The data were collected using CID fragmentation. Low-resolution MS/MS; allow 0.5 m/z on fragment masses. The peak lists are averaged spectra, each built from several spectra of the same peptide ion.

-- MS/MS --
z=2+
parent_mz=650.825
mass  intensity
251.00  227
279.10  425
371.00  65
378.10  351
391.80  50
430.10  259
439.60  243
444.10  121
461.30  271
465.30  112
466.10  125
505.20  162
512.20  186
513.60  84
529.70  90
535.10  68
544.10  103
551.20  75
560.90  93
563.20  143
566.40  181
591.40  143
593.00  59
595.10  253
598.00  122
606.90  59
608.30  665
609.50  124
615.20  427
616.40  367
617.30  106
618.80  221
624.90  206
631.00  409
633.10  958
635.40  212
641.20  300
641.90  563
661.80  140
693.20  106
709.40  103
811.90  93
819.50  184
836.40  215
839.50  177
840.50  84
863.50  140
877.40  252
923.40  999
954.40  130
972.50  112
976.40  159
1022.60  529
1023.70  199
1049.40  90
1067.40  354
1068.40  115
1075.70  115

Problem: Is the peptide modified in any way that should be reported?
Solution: No, none.

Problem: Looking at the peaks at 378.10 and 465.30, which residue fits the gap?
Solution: Measured gap 87.20 versus residue mass 87.03: a match to serine (S).

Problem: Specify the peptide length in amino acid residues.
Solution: Residue count: 11.

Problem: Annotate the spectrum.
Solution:
| m/z | ion |
|---|---|
| 461.30 | y4 |
| 608.30 | y5 +F |
| 836.40 | y7 +DI |
| 923.40 | y8 +S |
| 1022.60 | y9 +V |
| 279.10 | b2 +DY |
| 378.10 | b3 +V |
| 465.30 | b4 +S |
| 693.20 | b6 +DI |
| 954.40 | b8 +FN |
| 1067.40 | b9 +L |
| 1049.40 | b9-H2O |
| 251.00 | a2 |
| 641.90 | prec-H2O++ |
| 1023.70 | y9 M+1 |
| 1068.40 | b9 M+1 |

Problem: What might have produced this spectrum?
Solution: DYVSDIFNLSK (confidence 99%)

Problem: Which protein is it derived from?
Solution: Serine/threonine-protein kinase tor1 (tor1, O14356), residues 884 to 894.

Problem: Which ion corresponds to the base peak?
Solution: Identity of m/z 923.40: y8 - the last 8 residues (SDIFNLSK), charge 1+.

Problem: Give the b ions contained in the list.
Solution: b2, b3, b4, b6, b8 and b9.

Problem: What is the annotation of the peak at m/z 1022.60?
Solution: Peak m/z 1022.60 -> y9: the last 9 residues (VSDIFNLSK), charge 1+.